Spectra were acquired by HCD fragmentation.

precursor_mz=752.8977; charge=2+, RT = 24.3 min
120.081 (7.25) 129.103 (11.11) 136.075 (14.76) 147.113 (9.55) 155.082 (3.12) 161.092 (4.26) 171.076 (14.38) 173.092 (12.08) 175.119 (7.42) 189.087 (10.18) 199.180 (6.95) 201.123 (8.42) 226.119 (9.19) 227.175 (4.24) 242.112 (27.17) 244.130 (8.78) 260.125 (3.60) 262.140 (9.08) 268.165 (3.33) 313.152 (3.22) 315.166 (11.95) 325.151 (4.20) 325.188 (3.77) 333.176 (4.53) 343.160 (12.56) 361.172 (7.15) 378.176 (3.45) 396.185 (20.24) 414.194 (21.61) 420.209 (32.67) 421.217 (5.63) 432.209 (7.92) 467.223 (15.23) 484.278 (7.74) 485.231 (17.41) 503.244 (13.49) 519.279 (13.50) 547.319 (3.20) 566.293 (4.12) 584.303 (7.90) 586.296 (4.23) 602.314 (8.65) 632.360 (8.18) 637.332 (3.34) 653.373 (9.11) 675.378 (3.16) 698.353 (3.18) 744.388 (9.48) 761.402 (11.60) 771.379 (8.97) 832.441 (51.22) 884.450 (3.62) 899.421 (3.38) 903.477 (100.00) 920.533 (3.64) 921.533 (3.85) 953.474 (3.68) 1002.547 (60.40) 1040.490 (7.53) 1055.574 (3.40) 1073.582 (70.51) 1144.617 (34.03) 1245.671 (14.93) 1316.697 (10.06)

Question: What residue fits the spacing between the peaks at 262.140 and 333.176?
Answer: Gap: 71.036 | Match: alanine (A) | Residue mass: 71.037

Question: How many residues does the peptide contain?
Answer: The peptide has 16 residues.

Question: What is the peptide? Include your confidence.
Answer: STATAAVAAELVSADK [0.99]

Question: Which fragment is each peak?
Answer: 129.103 y1-H2O | 147.113 y1 | 155.082 int TA-H2O | 161.092 a2 | 171.076 b2-H2O | 173.092 int TA | 189.087 b2 | 242.112 b3-H2O | 244.130 y2-H2O | 260.125 b3 | 262.140 y2 | 315.166 y3-H2O | 333.176 y3 | 343.160 b4-H2O | 361.172 b4 | 414.194 b5-H2O | 420.209 y4 | 432.209 b5 | 485.231 b6-H2O | 503.244 b6 | 519.279 y5 | 584.303 b7-H2O | 602.314 b7 | 632.360 y6 | 744.388 b9 | 761.402 y7 | 832.441 y8 | 903.477 y9 | 1002.547 y10 | 1055.574 y11-H2O | 1073.582 y11 | 1144.617 y12 | 1245.671 y13 | 1316.697 y14

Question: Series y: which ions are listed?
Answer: y1, y2, y3, y4, y5, y6, y7, y8, y9, y10, y11, y12, y13 and y14.

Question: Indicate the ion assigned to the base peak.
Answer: m/z 903.477 represents y9, namely the last 9 residues (AAELVSADK), charge 1+.

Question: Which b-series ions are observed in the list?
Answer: b2, b3, b4, b5, b6, b7 and b9.

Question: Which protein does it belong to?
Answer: Nuclear autoantigenic sperm protein (NASP, P49321), residues 5 to 20.